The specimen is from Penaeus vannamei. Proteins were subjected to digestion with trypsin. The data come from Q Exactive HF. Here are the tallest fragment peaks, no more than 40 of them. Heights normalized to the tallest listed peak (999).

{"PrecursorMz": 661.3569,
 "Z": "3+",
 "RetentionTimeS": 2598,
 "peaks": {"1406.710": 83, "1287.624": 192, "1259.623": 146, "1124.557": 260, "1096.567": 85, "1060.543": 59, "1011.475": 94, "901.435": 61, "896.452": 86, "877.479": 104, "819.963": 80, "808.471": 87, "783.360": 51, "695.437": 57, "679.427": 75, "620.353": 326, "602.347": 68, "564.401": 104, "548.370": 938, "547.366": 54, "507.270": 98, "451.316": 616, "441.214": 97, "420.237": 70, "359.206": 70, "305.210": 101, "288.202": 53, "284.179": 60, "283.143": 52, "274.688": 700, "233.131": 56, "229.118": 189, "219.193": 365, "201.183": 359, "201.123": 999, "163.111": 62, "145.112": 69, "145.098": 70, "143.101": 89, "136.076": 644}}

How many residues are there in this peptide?
Residue count: 14.

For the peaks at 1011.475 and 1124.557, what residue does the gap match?
The gap comes to 113.082. The residue that fits is leucine or isoleucine (L/I), residue mass 113.084.

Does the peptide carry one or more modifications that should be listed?
Yes. Modification entry: an iTRAQ 8-plex tag on K14.

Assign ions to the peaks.
a2	201.123
y2	548.370
y2++	274.688
imm. Y	136.076
y1	451.316
b10	1124.557
b11	1287.624
b2	229.118
a11	1259.623
y12++	877.479
intact tag	305.210
b9	1011.475
a10	1096.567
y11++	819.963
y3	695.437

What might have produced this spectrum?
DIDGEERPVLYFPK[iTRAQ8plex] 99%

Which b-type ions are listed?
b2, b9, b10 and b11.

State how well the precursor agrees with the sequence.
The theoretical m/z is 661.3561, which gives an error of +1.3 ppm.

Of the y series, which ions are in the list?
y1, y2, y3, y11 and y12.

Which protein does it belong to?
Translationally-controlled tumor protein homolog (C7M84_017393, A0A3R7SKF0), residues 182 to 195; it is shared, with other genes numbering 1.